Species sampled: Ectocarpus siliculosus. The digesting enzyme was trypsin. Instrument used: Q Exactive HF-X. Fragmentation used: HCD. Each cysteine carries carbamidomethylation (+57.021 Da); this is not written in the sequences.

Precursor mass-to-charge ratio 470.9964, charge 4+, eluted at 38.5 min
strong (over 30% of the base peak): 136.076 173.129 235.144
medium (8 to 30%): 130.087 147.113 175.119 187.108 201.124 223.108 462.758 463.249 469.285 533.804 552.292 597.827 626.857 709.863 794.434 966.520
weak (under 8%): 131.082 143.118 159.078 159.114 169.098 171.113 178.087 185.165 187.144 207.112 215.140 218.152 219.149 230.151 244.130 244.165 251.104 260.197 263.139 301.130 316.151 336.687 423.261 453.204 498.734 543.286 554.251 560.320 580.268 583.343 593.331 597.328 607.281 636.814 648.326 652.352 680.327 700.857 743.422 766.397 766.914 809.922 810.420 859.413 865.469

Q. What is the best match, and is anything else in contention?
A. VYSIDSLHTAPHHYIK, secure

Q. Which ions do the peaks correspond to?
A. 136.08 = immonium Y, 173.13 = int. SI-28, 235.14 = a2, 147.11 = y1, 709.86 = y12^2, 130.09 = y1-17, 794.43 = y6, 201.12 = int. SI, 966.52 = y8, 223.11 = int. YS-28, 552.29 = y9^2, 560.32 = y4, 700.86 = y12-18^2, 423.26 = y3, 810.42 = y14^2+i, 865.47 = y7, 260.20 = y2, 809.92 = y14^2, 251.10 = int. YS, 263.14 = b2, 652.35 = y11^2, 301.13 = int. HY, 316.15 = int. SID, 648.33 = int. PHHYI, 169.10 = int. AP

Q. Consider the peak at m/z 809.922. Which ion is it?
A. That peak, m/z 809.922, is y14^2: the last 14 residues (SIDSLHTAPHHYIK), charge 2+.

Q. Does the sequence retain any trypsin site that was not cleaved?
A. None.